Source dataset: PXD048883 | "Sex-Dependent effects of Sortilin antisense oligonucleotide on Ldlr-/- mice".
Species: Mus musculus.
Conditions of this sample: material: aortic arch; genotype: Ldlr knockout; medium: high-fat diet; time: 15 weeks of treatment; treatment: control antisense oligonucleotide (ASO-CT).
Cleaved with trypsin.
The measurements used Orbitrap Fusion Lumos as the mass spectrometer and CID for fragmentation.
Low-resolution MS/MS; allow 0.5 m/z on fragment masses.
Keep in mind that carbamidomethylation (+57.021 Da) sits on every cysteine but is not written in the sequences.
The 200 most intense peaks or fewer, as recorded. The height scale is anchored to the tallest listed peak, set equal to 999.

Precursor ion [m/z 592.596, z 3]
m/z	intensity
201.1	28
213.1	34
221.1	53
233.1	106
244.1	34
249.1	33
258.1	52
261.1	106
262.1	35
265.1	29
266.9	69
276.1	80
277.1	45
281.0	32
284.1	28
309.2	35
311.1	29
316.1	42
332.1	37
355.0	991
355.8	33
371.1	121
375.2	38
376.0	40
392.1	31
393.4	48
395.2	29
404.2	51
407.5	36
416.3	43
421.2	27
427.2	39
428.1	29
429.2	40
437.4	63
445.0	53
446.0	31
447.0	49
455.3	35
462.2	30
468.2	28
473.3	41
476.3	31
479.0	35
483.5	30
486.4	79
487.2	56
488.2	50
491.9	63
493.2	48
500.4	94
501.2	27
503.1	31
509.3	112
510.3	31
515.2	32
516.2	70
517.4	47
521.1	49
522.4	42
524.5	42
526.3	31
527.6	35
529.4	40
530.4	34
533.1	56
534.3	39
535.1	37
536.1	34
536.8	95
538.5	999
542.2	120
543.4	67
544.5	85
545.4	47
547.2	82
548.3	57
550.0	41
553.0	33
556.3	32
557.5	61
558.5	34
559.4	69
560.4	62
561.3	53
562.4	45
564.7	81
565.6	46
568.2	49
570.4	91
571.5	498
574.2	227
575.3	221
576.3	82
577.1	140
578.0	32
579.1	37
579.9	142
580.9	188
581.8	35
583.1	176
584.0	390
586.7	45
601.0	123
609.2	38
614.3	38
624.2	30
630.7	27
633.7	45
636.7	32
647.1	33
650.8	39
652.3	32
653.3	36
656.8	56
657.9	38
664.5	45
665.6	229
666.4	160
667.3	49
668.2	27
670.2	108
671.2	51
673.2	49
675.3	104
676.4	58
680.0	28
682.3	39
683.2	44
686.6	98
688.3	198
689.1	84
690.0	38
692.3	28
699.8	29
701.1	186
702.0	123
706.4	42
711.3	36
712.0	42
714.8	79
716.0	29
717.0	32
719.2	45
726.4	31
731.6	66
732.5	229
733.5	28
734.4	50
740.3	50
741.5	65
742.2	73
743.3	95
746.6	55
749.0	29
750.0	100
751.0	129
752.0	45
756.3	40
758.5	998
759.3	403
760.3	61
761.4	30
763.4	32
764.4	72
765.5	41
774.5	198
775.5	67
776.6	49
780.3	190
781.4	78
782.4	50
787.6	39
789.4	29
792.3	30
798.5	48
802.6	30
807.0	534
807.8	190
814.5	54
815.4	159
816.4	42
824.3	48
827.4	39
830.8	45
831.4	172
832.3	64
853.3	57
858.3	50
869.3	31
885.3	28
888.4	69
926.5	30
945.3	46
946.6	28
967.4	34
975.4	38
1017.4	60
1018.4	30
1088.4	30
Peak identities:
538.5,y13³⁺
758.5,y12²⁺
807.0,y13²⁺
688.3,b6
831.4,y6
815.4,b13²⁺
542.2,y4
509.3,y7²⁺
670.2,b6-H2O
261.1,b2
233.1,a2
544.5,b9-H2O²⁺ or y8²⁺
832.3,y6 iso1
1017.4,y7
375.2,b3
1018.4,y7 iso1
Top candidate: YPNAELAWCQ(deam)EEHK (confidence 95%)
Modified residues: deamidation on Q10; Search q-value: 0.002; From protein: 2-oxoglutarate dehydrogenase complex component E1 (Ogdh, Q60597); Position in protein: 948-961; Observed mass: 1774.766 Da; Order not fixed by the main ion series: A4-L6, C9-Q10, E11-H13